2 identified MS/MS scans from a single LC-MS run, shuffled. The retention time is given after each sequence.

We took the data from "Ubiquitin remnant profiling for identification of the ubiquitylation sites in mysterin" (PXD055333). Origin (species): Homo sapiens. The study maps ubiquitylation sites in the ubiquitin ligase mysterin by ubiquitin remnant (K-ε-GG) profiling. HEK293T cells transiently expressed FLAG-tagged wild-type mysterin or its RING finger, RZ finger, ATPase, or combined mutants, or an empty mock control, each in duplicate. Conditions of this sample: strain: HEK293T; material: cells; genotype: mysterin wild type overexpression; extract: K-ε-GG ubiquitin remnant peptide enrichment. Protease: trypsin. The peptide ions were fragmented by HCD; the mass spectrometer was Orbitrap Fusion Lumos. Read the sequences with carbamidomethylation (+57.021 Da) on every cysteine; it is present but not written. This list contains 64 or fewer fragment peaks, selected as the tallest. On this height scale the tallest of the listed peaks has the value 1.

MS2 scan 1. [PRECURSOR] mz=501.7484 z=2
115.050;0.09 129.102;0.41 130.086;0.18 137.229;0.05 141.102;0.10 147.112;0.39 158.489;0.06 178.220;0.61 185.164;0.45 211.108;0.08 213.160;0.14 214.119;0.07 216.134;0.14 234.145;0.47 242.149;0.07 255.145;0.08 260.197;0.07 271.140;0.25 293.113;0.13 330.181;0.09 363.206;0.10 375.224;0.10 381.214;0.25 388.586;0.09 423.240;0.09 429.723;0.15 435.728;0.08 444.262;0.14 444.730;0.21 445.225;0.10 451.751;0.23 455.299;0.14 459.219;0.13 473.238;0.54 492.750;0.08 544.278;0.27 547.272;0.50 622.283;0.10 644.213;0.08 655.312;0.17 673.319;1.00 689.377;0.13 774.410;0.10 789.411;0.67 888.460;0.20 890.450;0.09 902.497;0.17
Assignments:
y1 147.112
y2 234.145
y3 381.214
y4 544.278
y5 673.319
b2 330.181
b3 459.219
b4 622.283
y1-H2O 129.102
y1-NH3 130.086
y2-H2O 216.134
y3-H2O 363.206
y5-H2O 655.312
Plausible peptides:
1) SK[GG]EYFSK, probability 0.99
Elution time: 32.7 minutes

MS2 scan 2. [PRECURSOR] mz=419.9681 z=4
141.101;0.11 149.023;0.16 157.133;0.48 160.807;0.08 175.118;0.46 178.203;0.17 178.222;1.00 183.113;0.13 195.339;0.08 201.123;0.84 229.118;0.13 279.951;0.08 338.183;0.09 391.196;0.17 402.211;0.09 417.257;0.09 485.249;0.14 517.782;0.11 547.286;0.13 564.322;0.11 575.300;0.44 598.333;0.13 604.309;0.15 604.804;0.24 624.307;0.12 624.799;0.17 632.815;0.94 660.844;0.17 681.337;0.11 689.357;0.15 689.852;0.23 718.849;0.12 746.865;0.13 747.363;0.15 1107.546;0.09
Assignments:
y1 175.118
y2 417.257
y3 564.322
y6 2+ 517.782
y7 2+ 575.300
y8 2+ 632.815
y9 2+ 689.357
y10 2+ 746.865
y11 4+ 402.211
y4-NH3 2+ 338.183
y8-NH3 2+ 624.307
b7-H2O 2+ 391.196
a2 157.133
internal-LD-CO 201.123
internal-LD 229.118
y9 2+ isotope 689.852
y10 2+ isotope 747.363
Plausible peptides:
1) ALDLDDRWQFK[GG]R, probability 0.99
Elution time: 62.4 minutes